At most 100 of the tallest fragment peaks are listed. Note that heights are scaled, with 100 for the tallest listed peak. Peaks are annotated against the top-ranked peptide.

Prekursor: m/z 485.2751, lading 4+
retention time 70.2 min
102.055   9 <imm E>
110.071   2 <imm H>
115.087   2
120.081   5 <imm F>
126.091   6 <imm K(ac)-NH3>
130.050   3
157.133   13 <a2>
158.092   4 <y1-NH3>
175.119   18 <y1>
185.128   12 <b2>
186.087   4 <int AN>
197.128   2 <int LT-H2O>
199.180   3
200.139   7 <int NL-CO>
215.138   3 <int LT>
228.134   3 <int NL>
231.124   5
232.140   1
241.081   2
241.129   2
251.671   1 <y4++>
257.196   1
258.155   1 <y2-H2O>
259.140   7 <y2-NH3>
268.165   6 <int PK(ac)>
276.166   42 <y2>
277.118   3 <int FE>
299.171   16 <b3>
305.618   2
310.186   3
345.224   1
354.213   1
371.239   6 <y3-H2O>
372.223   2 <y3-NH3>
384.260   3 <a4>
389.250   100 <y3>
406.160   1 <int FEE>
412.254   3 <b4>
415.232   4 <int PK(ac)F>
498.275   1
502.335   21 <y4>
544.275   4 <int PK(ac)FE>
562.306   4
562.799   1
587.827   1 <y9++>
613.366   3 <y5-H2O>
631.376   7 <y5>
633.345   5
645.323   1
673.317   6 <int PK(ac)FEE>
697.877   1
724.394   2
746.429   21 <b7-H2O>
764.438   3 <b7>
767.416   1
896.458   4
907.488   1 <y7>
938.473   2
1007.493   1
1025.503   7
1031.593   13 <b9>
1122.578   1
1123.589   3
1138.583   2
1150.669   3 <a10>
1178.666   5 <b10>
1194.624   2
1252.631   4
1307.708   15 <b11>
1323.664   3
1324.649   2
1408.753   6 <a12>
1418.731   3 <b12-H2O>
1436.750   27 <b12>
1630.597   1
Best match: LANLSKHPK(ac)FEEILTR
Assignment confidence: 99%
Modifications: acetylation on K9; Precursor mass error: -1.1 ppm; Matched intensity: 85%; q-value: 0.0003; Protein: Creatine kinase M-type (Ckm, P07310); Protein positions: 299-314; Taxon: Mus musculus; Measured neutral mass: 1937.071 Da

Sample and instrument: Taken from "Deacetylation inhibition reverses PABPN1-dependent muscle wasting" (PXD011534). The sample comes from Mus musculus. The study asks how reduced PABPN1 levels cause muscle wasting by comparing proteome and acetylome of mouse muscles expressing shRNA against PABPN1 with control muscles. Acetylated peptides were enriched with anti-acetyl-lysine beads and analysed alongside total proteomes. Sample details: genotype: PABPN1 knockdown (shRNA); extract: acetyl-lysine peptide enrichment. Digest: trypsin. Acquired on Q Exactive.